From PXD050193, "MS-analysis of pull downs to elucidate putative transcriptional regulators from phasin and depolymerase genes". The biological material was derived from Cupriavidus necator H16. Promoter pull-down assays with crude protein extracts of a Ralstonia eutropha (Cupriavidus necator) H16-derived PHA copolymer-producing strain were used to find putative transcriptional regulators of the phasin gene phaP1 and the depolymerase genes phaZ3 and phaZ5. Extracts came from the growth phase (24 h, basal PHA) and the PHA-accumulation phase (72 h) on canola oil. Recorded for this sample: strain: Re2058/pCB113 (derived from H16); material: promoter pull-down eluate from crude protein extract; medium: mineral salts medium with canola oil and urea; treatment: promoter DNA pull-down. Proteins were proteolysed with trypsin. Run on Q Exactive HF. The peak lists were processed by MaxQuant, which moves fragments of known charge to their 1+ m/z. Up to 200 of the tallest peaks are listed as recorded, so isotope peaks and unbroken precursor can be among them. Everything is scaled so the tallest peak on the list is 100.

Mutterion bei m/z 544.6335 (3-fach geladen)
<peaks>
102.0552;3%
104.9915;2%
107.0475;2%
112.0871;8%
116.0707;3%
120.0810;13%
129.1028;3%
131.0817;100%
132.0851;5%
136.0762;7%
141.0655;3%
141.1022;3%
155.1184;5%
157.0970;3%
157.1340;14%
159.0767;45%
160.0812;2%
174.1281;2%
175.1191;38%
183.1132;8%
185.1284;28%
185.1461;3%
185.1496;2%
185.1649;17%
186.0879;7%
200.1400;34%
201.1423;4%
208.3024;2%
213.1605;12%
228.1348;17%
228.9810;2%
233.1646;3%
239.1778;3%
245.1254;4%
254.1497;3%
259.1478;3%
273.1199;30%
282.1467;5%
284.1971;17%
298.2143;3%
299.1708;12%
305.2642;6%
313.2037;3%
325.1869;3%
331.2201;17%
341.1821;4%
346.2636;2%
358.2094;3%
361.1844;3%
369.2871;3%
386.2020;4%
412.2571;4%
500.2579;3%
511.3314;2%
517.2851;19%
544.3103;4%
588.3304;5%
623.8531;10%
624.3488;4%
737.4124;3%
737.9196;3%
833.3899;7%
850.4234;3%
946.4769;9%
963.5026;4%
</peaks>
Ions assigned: y(1) (175.1191); y(2) (331.2201); y(4) (517.2851); y(4)++ (259.1478); y(7) (850.4234); y(8) (963.5026); y(10)++ (588.3304); y(11)++ (623.8531); y(13)++ (737.4124); b(2) (159.0767); b(3) (273.1199); b(4) (386.2020); y(4)-NH3 (500.2579); y(7)-NH3 (833.3899); y(8)-NH3 (946.4769); b(2)-H2O (141.0655); a(2) (131.0817); a(3) (245.1254); a(4) (358.2094); IA-CO internal (157.1340); IA internal (185.1284); LV-CO internal (185.1649); AN internal (186.0879); NI-CO internal (200.1400); LV internal (213.1605); NI internal (228.1348); ALV internal (284.1971); IAL internal (298.2143); ANI internal (299.1708); NIAL internal (412.2571); immonium E (102.0552); immonium R-NH3 (112.0871); immonium F (120.0810); a(2) M+1 (132.0851); b(2) M+1 (160.0812); NI-CO internal M+1 (201.1423); y(13)++ M+1 (737.9196)
Top candidate: SANIALVLFADGERR, confident, 99%
PTMs: none
Chemical formula: C71H118N22O22
Monoisotopic mass: 1630.8791 Da
Precursor error: -0.3 ppm
Matched intensity: 84%
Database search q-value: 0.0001
Protein match: Large ribosomal subunit protein uL2 (rplB, Q0K622)
Location: 89-103
Observed mass: 1630.879 Da
Residues whose order the peaks leave open: S1-A2, L6-V7, F9-D11, G12-E13